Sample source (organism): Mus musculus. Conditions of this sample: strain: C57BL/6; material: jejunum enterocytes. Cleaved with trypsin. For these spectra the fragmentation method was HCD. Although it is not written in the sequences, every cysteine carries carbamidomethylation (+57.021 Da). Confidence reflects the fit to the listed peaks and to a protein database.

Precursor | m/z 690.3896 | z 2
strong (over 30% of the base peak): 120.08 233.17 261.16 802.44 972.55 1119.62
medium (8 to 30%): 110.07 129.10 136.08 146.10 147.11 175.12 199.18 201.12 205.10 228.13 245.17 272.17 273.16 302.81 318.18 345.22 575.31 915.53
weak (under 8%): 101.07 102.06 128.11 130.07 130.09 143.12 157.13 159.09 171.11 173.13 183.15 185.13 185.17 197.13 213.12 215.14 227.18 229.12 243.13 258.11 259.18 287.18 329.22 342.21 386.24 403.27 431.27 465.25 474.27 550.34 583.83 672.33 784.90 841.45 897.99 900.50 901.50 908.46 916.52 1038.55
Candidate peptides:
* FLFGLLNTEGLR	0.99
Chemical formula: C65H102N16O17
Precursor error: +2.7 ppm
Share of listed intensity explained: 62%
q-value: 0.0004
Protein: NACHT, LRR and PYD domains-containing protein 6 (Nlrp6, Q91WS2)
Order not shown by the fragments: F1-L2, L6-N7, G10-L11
Marked peaks: 102.06 [imm. E], 120.08 [imm. F], 143.12 [GL-CO internal], 171.11 [GL internal], 175.12 [y1], 199.18 [LL-CO internal], 205.10 [FG internal], 227.18 [LL internal], 228.13 [LN internal], 233.17 [a2], 261.16 [b2], 318.18 [LFG internal], 345.22 [y3], 431.27 [LFGL internal], 465.25 [b4], 474.27 [y4], 575.31 [y5], 672.33 [y6-NH3], 802.44 [y7], 915.53 [y8], 972.55 [y9], 1119.62 [y10]